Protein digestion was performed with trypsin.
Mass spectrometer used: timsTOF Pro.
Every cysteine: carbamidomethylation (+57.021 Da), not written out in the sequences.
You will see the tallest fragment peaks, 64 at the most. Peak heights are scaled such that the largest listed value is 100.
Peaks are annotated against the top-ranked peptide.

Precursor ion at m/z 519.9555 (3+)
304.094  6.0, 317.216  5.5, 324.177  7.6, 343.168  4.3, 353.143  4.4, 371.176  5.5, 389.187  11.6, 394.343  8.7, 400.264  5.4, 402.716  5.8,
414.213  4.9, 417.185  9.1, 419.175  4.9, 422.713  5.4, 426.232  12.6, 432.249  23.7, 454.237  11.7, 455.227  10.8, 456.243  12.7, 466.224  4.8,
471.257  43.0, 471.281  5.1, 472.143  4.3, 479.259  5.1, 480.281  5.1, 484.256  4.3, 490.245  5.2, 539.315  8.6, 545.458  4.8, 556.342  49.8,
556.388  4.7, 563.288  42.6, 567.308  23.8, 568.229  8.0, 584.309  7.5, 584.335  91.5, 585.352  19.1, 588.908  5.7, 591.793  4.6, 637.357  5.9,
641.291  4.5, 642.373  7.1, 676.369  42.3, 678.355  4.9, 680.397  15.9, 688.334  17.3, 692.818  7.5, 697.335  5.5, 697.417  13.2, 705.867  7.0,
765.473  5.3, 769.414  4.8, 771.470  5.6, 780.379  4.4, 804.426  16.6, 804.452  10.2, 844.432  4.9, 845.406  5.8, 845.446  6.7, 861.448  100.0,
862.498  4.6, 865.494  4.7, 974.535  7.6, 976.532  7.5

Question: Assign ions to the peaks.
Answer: 317.22 y3 | 432.25 y4 | 563.29 y5 | 676.37 y6 | 804.43 y7 | 402.72 y7(2+) | 861.45 y8 | 974.54 y9 | 471.26 b4 | 584.34 b5 | 697.42 b6 | 844.43 y8-NH3 | 422.71 y8-NH3(2+) | 479.26 y9-NH3(2+) | 454.24 b4-NH3 | 567.31 b5-NH3 | 680.40 b6-NH3 | 556.34 a5 | 304.09 int(MN[+0.9840]G) | 456.24 int(IDNI)

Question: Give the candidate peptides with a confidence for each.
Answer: KIDNIIGQLMN[+0.9840]GLK (confidence 98%)

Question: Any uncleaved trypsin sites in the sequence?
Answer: Missed cleavage count: 1; located after K1.

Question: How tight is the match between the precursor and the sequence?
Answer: The m/z should be 519.9605 in theory, so the error is -9.6 ppm.

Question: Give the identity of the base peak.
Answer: The annotation at m/z 861.448 is y8, which stands for the last 8 residues (GQLMNGLK), charge 1+.

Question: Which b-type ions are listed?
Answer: b4, b5 and b6.